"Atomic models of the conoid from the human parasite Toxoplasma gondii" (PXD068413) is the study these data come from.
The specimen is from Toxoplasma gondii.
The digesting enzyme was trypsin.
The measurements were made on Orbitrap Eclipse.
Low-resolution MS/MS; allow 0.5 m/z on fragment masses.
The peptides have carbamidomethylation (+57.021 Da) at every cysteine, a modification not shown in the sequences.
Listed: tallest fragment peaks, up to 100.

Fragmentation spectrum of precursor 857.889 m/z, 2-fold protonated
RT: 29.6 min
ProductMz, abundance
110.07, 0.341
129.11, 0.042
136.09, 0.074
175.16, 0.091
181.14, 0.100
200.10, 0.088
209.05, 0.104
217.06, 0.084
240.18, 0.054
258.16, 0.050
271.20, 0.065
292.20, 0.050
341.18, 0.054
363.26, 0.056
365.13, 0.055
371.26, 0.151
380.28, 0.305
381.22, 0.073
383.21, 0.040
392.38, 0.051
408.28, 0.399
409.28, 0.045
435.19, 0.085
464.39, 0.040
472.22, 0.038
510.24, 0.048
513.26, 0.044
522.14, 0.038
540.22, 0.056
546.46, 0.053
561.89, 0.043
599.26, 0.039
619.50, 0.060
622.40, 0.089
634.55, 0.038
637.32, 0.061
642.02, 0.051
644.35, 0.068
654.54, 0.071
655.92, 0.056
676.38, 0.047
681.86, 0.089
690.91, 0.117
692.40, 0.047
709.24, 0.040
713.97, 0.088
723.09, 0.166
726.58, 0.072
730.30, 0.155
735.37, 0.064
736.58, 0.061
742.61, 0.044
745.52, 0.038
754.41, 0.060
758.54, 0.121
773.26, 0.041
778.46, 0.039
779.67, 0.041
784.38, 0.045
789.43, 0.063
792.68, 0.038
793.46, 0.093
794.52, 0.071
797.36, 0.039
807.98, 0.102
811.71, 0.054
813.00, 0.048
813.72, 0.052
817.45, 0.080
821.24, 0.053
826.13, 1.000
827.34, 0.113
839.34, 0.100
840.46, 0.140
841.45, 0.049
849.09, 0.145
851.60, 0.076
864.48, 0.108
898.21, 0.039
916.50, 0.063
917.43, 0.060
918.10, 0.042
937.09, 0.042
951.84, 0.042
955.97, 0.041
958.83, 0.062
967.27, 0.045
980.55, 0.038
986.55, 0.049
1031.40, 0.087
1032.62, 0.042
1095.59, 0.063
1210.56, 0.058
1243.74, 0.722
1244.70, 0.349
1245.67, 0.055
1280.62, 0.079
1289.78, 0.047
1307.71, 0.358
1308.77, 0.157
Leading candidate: AQAHPDDETLSDIM(+15.99)R (confidence 99%)
Modifications: oxidation on M14
Backbone bonds with an ion: 10 of 14
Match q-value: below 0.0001
Peak assignments:
  408.28 b4
  1307.71 y11
  110.07 imm H
  380.28 a4
  723.09 y12 2+
  1308.77 y11 13C
  849.09 p-H2O 2+
  758.54 y13 2+
  864.48 b8
  175.16 y1
  713.97 y12-H2O 2+
  200.10 b2
  435.19 y3
  1280.62 b12
  851.60 y7
  271.20 b3
  735.37 b7
  1095.59 y9
  637.32 y5
  1210.56 y10
  409.28 b4 13C
  980.55 y8